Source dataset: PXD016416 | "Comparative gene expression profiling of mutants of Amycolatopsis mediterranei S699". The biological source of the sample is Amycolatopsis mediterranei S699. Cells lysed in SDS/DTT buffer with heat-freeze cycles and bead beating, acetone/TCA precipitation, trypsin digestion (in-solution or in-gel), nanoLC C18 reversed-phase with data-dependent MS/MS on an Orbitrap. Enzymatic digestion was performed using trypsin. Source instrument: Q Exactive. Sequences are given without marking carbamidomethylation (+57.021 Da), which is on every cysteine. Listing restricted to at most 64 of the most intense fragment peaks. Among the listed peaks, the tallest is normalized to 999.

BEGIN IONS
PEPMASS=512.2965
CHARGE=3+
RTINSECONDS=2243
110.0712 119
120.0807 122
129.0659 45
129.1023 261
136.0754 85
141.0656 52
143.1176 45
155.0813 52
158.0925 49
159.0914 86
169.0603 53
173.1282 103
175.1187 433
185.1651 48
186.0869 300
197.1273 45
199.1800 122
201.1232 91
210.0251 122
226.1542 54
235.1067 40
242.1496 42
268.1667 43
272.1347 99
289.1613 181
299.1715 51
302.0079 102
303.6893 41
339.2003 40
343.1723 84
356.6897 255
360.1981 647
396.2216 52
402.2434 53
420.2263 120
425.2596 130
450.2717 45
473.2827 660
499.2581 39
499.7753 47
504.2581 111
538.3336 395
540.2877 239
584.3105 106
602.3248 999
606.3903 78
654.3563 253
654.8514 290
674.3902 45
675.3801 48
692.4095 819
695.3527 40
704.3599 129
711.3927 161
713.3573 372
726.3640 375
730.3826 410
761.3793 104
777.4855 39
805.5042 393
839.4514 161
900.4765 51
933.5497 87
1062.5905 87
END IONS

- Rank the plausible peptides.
  KPIQAPGLQELANR [0.99]

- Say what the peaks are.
  155.08 -> internal-PG, 158.09 -> y1-NH3, 175.12 -> y1, 186.09 -> internal-AN, 226.15 -> b2, 242.15 -> internal-IQ, 268.17 -> internal-PGL, 272.13 -> y2-NH3, 289.16 -> y2, 299.17 -> internal-GLQ, 339.20 -> internal-PIQ, 343.17 -> y3-NH3, 356.69 -> y6-H2O^2, 360.20 -> y3, 396.22 -> internal-PGLQ, 450.27 -> b4-NH3, 473.28 -> y4, 538.33 -> b5, 584.31 -> y5-H2O, 602.32 -> y5, 674.39 -> b7-H2O, 675.38 -> b7-NH3, 692.41 -> b7, 713.36 -> y6-NH3, 730.38 -> y6, 933.55 -> b9, 1062.59 -> b10

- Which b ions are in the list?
  b2, b5, b7, b9 and b10.

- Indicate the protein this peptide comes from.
  Chromosome partitioning protein ParB (RAM_47990, A0A9R0P7Y0), residues 271 to 284.